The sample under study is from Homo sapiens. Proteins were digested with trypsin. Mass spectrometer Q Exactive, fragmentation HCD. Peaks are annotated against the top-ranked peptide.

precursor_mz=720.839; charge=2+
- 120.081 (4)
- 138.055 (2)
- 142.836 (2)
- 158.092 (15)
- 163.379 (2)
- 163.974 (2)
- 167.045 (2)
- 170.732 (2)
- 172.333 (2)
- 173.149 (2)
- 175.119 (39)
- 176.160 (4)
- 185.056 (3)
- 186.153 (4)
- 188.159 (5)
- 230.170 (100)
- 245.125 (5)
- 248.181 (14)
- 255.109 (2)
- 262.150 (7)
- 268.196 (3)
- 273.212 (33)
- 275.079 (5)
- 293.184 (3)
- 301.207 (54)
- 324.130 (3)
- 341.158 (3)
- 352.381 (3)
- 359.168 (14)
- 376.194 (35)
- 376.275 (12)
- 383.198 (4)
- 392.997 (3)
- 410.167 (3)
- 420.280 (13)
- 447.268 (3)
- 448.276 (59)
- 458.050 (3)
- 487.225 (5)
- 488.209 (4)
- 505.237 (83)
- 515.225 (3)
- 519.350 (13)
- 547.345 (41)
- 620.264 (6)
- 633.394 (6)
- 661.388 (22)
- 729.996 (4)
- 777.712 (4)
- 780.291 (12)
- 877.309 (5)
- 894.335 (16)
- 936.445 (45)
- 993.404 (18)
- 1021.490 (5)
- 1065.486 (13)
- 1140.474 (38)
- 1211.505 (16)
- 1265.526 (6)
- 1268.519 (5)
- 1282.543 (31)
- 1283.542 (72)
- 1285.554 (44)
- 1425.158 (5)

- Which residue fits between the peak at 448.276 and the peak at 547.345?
  The residue mass of valine (V) is 99.068, which matches the gap of 99.069.

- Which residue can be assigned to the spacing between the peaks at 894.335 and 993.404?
  The peaks are 99.069 apart, matching valine (V) with residue mass 99.068.

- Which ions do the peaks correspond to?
  230.17 -> intact tag; 505.24 -> y4; 448.28 -> b2; 301.21 -> b1; 936.45 -> b6; 547.35 -> b3; 175.12 -> y1; 1140.47 -> y9; 376.19 -> y3; 273.21 -> a1; 661.39 -> b4; 993.40 -> y8; 894.34 -> y7; 158.09 -> y1-NH3; 359.17 -> y3-NH3; 420.28 -> a2; 519.35 -> a3; 1065.49 -> b7; 780.29 -> y6; 262.15 -> y2; 620.26 -> y5; 633.39 -> a4; 245.13 -> y2-NH3; 487.23 -> y4-H2O; 877.31 -> y7-NH3; 275.08 -> int NC[Carbamidomethyl]; 488.21 -> y4-NH3; 120.08 -> imm(F)

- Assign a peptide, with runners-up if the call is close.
  [TMT6plex]-AFVNC[Carbamidomethyl]DENSR
Confidence: 0.99
Close rivals: nothing close

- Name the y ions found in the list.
  y1, y2, y3, y4, y5, y6, y7, y8 and y9.

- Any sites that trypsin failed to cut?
  It has none.

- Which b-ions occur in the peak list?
  b1, b2, b3, b4, b6 and b7.

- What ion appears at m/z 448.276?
  The ion observed at m/z 448.276 is b2. It represents the first 2 residues (AF), charge 1+.